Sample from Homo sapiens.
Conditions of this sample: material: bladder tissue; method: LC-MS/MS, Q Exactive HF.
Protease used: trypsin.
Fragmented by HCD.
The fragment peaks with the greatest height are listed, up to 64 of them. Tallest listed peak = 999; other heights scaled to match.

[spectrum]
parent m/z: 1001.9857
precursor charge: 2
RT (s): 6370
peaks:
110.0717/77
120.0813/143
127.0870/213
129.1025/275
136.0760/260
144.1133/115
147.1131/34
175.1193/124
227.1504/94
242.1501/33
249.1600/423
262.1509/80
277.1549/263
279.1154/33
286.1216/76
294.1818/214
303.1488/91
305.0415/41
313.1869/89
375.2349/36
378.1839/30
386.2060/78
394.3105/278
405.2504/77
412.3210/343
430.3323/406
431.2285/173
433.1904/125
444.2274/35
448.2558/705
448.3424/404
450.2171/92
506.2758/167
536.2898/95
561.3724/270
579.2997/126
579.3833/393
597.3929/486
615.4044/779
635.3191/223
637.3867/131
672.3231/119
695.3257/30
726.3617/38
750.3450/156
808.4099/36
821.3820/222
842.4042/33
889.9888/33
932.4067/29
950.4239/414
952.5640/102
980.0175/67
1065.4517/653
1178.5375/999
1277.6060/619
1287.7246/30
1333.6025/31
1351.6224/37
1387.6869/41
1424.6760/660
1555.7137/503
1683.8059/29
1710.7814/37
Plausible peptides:
#1 (carb)-YIKMFVLDEADEMLSR	98%
PTMs: carbamylation on the N-terminus; Elemental formula: C88H139N21O28S2; Share of listed intensity explained: 50%; Bond coverage: 14 of 15; Organism: Homo sapiens; Neutral mass: 2001.957 Da; Stretches of unproven order: Y1-I2
Fragment ions: 1178.5375: y10 | 448.2558: b3 | 1424.6760: y12 | 1065.4517: y9 | 1277.6060: y11 | 1555.7137: y13 | 950.4239: y8 | 136.0760: imm. Y | 635.3191: y5 | 821.3820: y7 | 431.2285: b3-NH3 | 506.2758: y4 | 750.3450: y6 | 120.0813: imm. F | 579.2997: b4 | 175.1193: y1 | 262.1509: y2 | 726.3617: b5 | 1351.6224: b11-NH3 | 808.4099: b6-NH3 | 375.2349: y3 | 279.1154: int(MF) | 842.4042: y14++ | 378.1839: int(MFV) | 1683.8059: y14 | 932.4067: y8-H2O